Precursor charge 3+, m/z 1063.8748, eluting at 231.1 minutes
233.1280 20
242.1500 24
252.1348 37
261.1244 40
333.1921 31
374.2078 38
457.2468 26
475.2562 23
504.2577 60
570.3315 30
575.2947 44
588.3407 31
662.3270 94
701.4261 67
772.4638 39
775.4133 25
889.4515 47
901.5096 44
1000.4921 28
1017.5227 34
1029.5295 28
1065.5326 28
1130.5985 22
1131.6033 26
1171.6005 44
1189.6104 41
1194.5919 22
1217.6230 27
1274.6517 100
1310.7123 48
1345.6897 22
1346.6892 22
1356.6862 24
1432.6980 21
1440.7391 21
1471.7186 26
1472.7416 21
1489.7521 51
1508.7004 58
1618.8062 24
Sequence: PYLTLLAESSNPATLEGSAGSLQNLSAGNWK - firm, 99%
Mods: none
Molecular formula: C140H221N37O48
Theoretical neutral mass: 3188.5990 Da
Precursor mass error: +1.1 ppm
Explained intensity: 79%
Bonds covered: 20 of 30
Protein: Plakophilin-4 (PKP4, Q99569)
Organism: Homo sapiens
Identified fragments: 1274.6517 y12, 662.3270 y6, 701.4261 b6, 504.2577 y4, 1489.7521 y15, 889.4515 y8, 901.5096 b8, 1171.6005 b11-H2O, 575.2947 y5, 1189.6104 b11, 261.1244 b2, 772.4638 b7, 374.2078 b3, 1017.5227 y9, 333.1921 y2, 588.3407 b5, 570.3315 b5-H2O, 1000.4921 y9-NH3, 1217.6230 y11, 1131.6033 y10 isotope, 457.2468 b4-H2O, 1471.7186 y15-H2O, 775.4133 y7, 242.1500 internal LQ, 475.2562 b4, 1346.6892 y13 isotope, 1345.6897 y13, 1130.5985 y10, 1440.7391 b14-H2O, 233.1280 a2

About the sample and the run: organism=Homo sapiens. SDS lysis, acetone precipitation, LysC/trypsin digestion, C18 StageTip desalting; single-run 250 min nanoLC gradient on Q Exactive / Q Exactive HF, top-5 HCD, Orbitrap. Sample conditions: material: high-grade serous ovarian tumour tissue; clinical group: high-grade serous ovarian cancer. Digested with trypsin. Fragmentation method: HCD.